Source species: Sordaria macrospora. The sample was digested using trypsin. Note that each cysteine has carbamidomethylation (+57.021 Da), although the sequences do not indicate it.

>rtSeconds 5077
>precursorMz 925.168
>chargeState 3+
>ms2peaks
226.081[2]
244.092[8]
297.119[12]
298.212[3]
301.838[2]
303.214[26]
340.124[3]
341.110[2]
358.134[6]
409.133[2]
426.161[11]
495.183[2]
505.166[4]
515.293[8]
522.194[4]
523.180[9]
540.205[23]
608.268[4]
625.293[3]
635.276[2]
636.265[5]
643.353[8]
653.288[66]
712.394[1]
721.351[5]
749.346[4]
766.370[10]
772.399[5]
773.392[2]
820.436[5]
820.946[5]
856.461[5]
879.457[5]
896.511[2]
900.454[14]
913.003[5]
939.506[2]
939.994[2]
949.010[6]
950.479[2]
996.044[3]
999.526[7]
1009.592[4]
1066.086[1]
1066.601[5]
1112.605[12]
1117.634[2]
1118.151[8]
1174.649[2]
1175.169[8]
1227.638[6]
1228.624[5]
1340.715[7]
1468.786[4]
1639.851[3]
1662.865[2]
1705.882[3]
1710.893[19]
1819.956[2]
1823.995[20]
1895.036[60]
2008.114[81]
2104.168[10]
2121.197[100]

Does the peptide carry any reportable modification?
Yes. Modification entry: cyclisation to pyroglutamate on the N-terminus.

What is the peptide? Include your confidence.
(-17.03)-QANENIIIALAGNKLDLVQEQPDKR
Est. probability: 99%

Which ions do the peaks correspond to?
{"226.081": "int NE-H2O", "244.092": "int NE", "297.119": "b3", "298.212": "int IIA", "303.214": "y2", "340.124": "int NEN-H2O", "358.134": "int NEN", "409.133": "b4-NH3", "426.161": "b4", "515.293": "y4", "522.194": "b5-H2O", "523.180": "b5-NH3", "540.205": "b5", "625.293": "a6", "635.276": "b6-H2O", "636.265": "b6-NH3", "643.353": "y5", "653.288": "b6", "749.346": "b7-NH3", "766.370": "b7", "772.399": "y6", "820.436": "y14 2+", "879.457": "b8", "900.454": "y7", "939.506": "y17-NH3 2+", "996.044": "y18-NH3 2+", "999.526": "y8", "1112.605": "y9", "1117.634": "y20 2+", "1227.638": "y10", "1340.715": "y11", "1710.893": "y15", "1823.995": "y16", "1895.036": "y17", "2008.114": "y18", "2104.168": "y19-NH3", "2121.197": "y19"}

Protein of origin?
GTP-binding protein ypt5 (SMACR_01582, A0A8S9A339), residues 121 to 145.